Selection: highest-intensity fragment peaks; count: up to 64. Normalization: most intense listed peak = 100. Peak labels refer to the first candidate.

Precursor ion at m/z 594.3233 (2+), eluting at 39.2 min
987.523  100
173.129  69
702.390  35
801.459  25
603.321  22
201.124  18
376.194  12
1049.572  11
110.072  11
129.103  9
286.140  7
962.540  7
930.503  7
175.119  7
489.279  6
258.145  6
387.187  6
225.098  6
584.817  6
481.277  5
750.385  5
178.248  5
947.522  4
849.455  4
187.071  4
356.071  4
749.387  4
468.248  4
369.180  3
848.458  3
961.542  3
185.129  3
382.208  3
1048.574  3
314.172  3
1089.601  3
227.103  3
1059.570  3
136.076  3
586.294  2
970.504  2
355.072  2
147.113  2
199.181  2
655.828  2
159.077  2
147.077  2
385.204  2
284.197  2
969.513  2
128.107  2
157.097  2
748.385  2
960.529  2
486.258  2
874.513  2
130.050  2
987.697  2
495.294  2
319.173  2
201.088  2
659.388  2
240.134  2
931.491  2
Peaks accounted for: y1 +R (175.119), y3 +SG (319.173), y4 +G (376.194), y5 +I (489.279), y6 +N (603.321), y7 +V (702.390), y8 +V (801.459), y9 +E (930.503), y10 +G (987.523), b2 +TV (201.124), b3 +G (258.145), b4 +E (387.187), b5 +V (486.258), y6-NH3 (586.294), y10-H2O (969.513), y10-NH3 (970.504), b3-H2O (240.134), b4-H2O (369.180), b5-H2O (468.248), a2 (173.129), VG-CO internal (129.103), VG internal (157.097), GE-CO internal (159.077), GE internal (187.071), VGE internal (286.140)
Sequence: TVGEVVNIGSGR
Conf.: 0.99
Modifications: none
Mass error: +1.2 ppm
Neutral mass: 1186.632 Da
Termini: one end was not made by the enzyme

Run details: Biological source: Moorella thermoacetica ATCC 39073. Proteomics of the Moorella thermoacetica-CdS photosynthetic biohybrid system, aiming to clarify electron transport, CO2 fixation and energy production. Experimental condition: strain: ATCC 39073. Proteins were subjected to digestion with trypsin. The peptide ions were fragmented by HCD; the mass spectrometer was Orbitrap Fusion Lumos.